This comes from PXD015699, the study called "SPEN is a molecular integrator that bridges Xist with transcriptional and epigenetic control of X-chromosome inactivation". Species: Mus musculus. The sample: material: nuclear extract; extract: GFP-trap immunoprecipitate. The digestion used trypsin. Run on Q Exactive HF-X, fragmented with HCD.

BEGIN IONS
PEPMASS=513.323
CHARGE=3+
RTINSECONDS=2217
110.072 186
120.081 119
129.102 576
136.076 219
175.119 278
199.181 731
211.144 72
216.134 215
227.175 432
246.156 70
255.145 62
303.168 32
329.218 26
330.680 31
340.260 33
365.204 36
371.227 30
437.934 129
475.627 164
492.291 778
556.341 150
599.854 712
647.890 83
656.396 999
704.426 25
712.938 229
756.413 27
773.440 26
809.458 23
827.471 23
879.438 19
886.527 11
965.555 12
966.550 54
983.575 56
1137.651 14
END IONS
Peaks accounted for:
y1: 175.119
a2: 199.181
internal PL: 211.144
internal SK: 216.134
b2: 227.175
internal LSK: 329.218
y7 2+: 330.680
b3: 340.260
internal LLSG: 371.227
y13 3+: 437.934
y14 3+: 475.627
y10 2+: 492.291
y11 2+: 556.341
y12 2+: 599.854
y13 2+: 656.396
y14-NH3 2+: 704.426
y14 2+: 712.938
y8-NH3: 756.413
y8: 773.440
y9: 886.527
y10-H2O: 965.555
y10-NH3: 966.550
y10: 983.575
Sequence: ILLSKPLLSGGAGRR
Confidence: 0.99
Modifications: none; Formula: C68H124N22O18; Calculated mass: 1536.9464 Da; Share of listed intensity explained: 78%; Backbone bonds with an ion: 9 of 14; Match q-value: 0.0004; Species: Mus musculus; Measured neutral mass: 1536.947 Da; Order not shown by the fragments: S9-R14